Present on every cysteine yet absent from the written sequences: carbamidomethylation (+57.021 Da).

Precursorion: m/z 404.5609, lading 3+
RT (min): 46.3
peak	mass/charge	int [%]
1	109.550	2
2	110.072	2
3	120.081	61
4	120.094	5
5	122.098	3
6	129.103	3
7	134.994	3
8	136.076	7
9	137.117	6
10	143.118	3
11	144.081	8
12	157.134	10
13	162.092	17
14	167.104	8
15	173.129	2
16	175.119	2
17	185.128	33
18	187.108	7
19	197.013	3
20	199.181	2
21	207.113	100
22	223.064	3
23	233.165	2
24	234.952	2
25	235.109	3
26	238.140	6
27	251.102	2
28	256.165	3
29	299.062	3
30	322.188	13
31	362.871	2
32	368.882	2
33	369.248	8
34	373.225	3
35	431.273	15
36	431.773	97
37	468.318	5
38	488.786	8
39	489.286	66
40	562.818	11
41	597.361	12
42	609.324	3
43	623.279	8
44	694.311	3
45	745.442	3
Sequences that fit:
1. SFDVR[Label:13C(6)15N(4)]EVIAR[Label:13C(6)15N(4)]	99%
Modifications: a heavy SILAC label on R5 and a heavy SILAC label on R10
Monoisotopic mass: 1210.6573 Da
Intensity explained: 70%
Cleavages seen: 8 of 9
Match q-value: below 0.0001
Protein match: Methylcrotonoyl-CoA carboxylase beta chain, mitochondrial (MCCC2, Q9HCC0)
What each peak is:
120.081  F immonium
185.128  y1
207.113  a2
235.109  b2
256.165  y2
369.248  y3
431.773  y7++
468.318  y4
489.286  y8++
562.818  y9++
597.361  y5

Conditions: Sample conditions: organism: Homo sapiens; hepatitis C virus; strain: Huh7.5; material: cell lysate streptavidin pull-down; extract: biotinylated proteins, streptavidin enrichment, in-gel trypsin digest. Digested with trypsin. Instrument = Q Exactive; fragmentation = HCD.